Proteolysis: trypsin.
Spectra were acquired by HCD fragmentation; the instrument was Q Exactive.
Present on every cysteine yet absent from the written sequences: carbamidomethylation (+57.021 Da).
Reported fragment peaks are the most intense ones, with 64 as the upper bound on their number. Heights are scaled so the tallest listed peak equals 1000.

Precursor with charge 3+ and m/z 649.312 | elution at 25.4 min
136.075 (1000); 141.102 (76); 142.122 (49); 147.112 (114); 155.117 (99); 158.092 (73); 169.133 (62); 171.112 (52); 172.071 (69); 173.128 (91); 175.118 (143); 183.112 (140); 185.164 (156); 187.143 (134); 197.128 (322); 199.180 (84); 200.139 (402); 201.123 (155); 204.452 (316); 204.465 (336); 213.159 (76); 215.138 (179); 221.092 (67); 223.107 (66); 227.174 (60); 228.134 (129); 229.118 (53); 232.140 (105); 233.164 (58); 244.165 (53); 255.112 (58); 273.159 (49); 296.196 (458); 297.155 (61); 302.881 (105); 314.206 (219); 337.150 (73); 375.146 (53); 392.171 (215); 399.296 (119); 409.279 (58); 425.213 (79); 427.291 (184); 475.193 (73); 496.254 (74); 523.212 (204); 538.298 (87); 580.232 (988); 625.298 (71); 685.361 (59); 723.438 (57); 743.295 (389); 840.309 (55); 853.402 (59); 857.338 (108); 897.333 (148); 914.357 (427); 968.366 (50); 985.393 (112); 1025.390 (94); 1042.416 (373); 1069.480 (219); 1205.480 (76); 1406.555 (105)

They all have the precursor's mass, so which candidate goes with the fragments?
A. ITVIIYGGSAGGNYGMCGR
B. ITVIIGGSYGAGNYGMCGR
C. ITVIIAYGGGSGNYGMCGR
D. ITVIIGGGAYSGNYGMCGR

The answer is B.

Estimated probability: 99%
Identified fragments:
immonium Y	136.075
y1-NH3	158.092
int. IG	171.112
int. GN	172.071
int. TV-CO	173.128
y1	175.118
int. TV-H2O	183.112
int. VI-CO	185.164
a2	187.143
b2-H2O	197.128
int. II-CO	199.180
int. TV	201.123
int. VI	213.159
b2	215.138
int. YG	221.092
int. II	227.174
int. IGG	228.134
y2	232.140
b3-H2O	296.196
b3	314.206
y3-NH3	375.146
y3	392.171
a4	399.296
b4-H2O	409.279
b4	427.291
y4	523.212
y5	580.232
b8-H2O	723.438
y6	743.295
y7-NH3	840.309
y7	857.338
y8-NH3	897.333
y8	914.357
y9-NH3	968.366
y9	985.393
y10-NH3	1025.390
y10	1042.416
y11	1205.480
y14	1406.555